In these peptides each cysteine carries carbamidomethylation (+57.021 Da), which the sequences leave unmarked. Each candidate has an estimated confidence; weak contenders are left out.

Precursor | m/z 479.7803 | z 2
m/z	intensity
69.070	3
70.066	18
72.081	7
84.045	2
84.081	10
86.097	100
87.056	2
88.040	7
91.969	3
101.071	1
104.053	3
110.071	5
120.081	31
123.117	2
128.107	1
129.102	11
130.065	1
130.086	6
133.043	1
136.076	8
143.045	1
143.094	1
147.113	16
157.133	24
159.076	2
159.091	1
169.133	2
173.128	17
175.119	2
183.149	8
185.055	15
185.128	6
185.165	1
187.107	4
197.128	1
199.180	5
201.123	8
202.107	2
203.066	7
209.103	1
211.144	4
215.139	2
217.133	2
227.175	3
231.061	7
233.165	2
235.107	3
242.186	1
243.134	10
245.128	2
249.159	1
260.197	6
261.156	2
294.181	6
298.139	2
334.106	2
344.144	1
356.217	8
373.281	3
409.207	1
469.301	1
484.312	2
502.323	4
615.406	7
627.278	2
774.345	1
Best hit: DDIIEIIK
Probability correct: 90%
Calculated monoisotopic mass: 957.5383 Da
Mass error: +8.1 ppm
Cleavages seen: 6 of 7
Order not shown by the fragments: none
Peak identities:
- 84.05: imm(E-H2O)
- 84.08: imm(K-NH3)
- 86.10: imm(L/I)
- 88.04: a1
- 129.10: y1-H2O
- 130.09: y1-NH3
- 147.11: y1
- 203.07: a2
- 231.06: b2
- 242.19: y2-H2O
- 260.20: y2
- 344.14: b3
- 356.22: int(IIE)
- 373.28: y3
- 469.30: int(IIEI)
- 484.31: y4-H2O
- 502.32: y4
- 615.41: y5

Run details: enzyme=trypsin. Acquisition: HCD on Q Exactive.